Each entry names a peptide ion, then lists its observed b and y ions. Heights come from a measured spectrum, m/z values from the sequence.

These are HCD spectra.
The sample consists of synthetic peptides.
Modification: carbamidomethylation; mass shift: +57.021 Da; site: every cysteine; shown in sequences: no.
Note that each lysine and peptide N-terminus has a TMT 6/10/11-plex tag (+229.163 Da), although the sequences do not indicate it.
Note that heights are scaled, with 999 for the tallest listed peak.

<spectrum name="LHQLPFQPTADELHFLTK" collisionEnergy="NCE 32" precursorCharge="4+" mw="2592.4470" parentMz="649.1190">
<mass_to_charge>304.690 343.254 361.232 376.276 409.758 437.771 477.323 480.313 483.292 494.313 500.947 547.321 558.834 590.407 608.372 616.348 619.667 625.007 646.372 651.866 702.390 721.456 737.476 750.917 803.925 814.946 874.535 888.480 928.996 937.006 965.577 987.619 1093.636 1116.661 1231.688 1500.826</mass_to_charge>
<intensity>599 60 300 160 70 80 190 180 90 40 70 130 20 200 350 40 100 70 30 80 110 579 250 999 50 60 150 70 20 180 60 40 40 20 30 40</intensity>
<annotation>"b3²⁺" "b1" "b4²⁺" "y1" "b5²⁺" "y5²⁺" "y2" "b2" "b6²⁺" "y6²⁺" "y11³⁺" "b7²⁺" "y7²⁺" "y3" "b3" "y8²⁺" "b14³⁺" "y14³⁺" "b9²⁺" "y9²⁺" "y10²⁺" "b4" "y4" "y11²⁺" "b12²⁺" "y12²⁺" "y5" "y13²⁺" "b14²⁺" "y14²⁺" "b6" "y6" "b7" "y7" "y8" "y11"</annotation>
</spectrum>

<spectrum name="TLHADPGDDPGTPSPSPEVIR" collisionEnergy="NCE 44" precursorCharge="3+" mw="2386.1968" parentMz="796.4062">
<mass_to_charge>175.119 288.203 291.184 307.187 326.703 331.218 384.216 387.271 444.302 516.314 576.280 581.361 613.367 652.398 700.399 767.425 797.452 884.484 981.536 1036.526 1236.658</mass_to_charge>
<intensity>460 70 300 60 50 829 310 180 999 60 20 410 240 140 100 450 320 110 280 30 30</intensity>
<annotation>"y1" "y2" "b3²⁺" "y5²⁺" "b4²⁺" "b1" "b5²⁺" "y3" "b2" "y4" "b9²⁺" "b3" "y5" "b4" "y6" "b5" "y7" "y8" "y9" "b8" "y12"</annotation>
</spectrum>

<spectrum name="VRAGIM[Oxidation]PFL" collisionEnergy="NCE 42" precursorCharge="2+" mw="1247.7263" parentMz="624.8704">
<mass_to_charge>132.102 279.170 307.203 329.239 363.745 376.223 437.263 485.340 485.789 556.377 613.398 726.482 873.518</mass_to_charge>
<intensity>226 999 716 320 698 942 792 226 132 57 659 923 283</intensity>
<annotation>"y1" "y2" "b4²⁺" "b1" "b5²⁺" "y3" "b6²⁺" "b2" "b7²⁺" "b3" "b4" "b5" "b6"</annotation>
</spectrum>

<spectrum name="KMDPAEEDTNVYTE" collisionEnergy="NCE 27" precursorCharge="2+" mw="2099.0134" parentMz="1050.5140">
<mass_to_charge>249.108 412.171 587.428 630.339 687.852 718.469 738.376 795.398 833.496 844.932 926.464 976.987 1001.585 1130.628 1259.671 1267.532 1374.698 1475.745 1589.788 1688.857</mass_to_charge>
<intensity>50 40 20 40 190 10 100 739 370 999 380 160 10 20 30 60 30 10 20 20</intensity>
<annotation>"y2" "y3" "b1" "b7²⁺" "b8²⁺" "b2" "b9²⁺" "b10²⁺" "b3" "b11²⁺" "b12²⁺" "b13²⁺" "b5" "b6" "b7" "y11" "b8" "b9" "b10" "b11"</annotation>
</spectrum>

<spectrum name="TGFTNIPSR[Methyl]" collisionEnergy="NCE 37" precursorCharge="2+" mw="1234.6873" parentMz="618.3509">
<mass_to_charge>189.135 276.167 331.218 373.219 388.239 486.303 535.308 600.346 636.355 701.394 750.398 848.462 863.482 905.484 1047.567</mass_to_charge>
<intensity>999 30 330 390 180 90 230 90 180 90 749 40 340 190 70</intensity>
<annotation>"y1" "y2" "b1" "y3" "b2" "y4" "b3" "y5" "b4" "y6" "b5" "y7" "b6" "y8" "b8"</annotation>
</spectrum>